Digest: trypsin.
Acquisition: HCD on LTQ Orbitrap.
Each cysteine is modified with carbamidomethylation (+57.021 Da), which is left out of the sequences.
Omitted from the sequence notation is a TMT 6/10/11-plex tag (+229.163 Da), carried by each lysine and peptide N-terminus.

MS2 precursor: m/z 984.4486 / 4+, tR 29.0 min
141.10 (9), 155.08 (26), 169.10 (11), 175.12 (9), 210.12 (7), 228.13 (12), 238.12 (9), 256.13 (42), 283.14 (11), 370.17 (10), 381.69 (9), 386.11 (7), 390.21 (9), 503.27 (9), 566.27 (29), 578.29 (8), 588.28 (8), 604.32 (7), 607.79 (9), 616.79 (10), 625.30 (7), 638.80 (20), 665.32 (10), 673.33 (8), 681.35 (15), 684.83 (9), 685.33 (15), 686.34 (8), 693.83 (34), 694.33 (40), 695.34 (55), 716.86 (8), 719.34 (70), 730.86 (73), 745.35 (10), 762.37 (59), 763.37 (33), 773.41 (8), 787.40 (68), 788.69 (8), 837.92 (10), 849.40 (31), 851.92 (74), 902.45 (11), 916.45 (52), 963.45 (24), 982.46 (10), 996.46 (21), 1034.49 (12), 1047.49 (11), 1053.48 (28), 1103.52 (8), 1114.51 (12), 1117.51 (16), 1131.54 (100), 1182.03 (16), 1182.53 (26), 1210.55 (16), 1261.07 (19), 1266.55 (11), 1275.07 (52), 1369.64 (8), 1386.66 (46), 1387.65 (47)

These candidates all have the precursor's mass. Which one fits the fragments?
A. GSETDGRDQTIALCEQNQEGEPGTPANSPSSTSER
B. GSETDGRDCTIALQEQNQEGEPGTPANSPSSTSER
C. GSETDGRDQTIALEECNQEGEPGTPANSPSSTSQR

Best fit: C

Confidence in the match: 99%
Labelled peaks: y1 at 175.12, y3 at 390.21, y5 at 578.29, y6 at 665.32, y7 at 762.37, y7++ at 381.69, y8 at 849.40, y9 at 963.45, y10 at 1034.49, y11 at 1131.54, y11++ at 566.27, y12++ at 616.79, y14 at 1386.66, y14++ at 693.83, b3 at 503.27, b4 at 604.32, b5 at 719.34, b8 at 1047.49, b9++ at 588.28, b10++ at 638.80, b11++ at 695.34, b12++ at 730.86, b13++ at 787.40, b14++ at 851.92, b15++ at 916.45, b16++ at 996.46, b17++ at 1053.48, b18++ at 1117.51, b19++ at 1182.03, b20++ at 1210.55, b21++ at 1275.07, y7-NH3 at 745.35, y11-NH3 at 1114.51, y12-H2O++ at 607.79, y14-NH3 at 1369.64, y14-H2O++ at 684.83, y14-NH3++ at 685.33, b11-H2O++ at 686.34, b21-NH3++ at 1266.55, int(PA-CO) at 141.10, int(PG) at 155.08, int(PA) at 169.10, int(PGT-H2O) at 238.12, int(PGT) at 256.13, int(PAN) at 283.14, int(PANS) at 370.17, y14++ isotope at 694.33, b19++ isotope at 1182.53, y14 isotope at 1387.65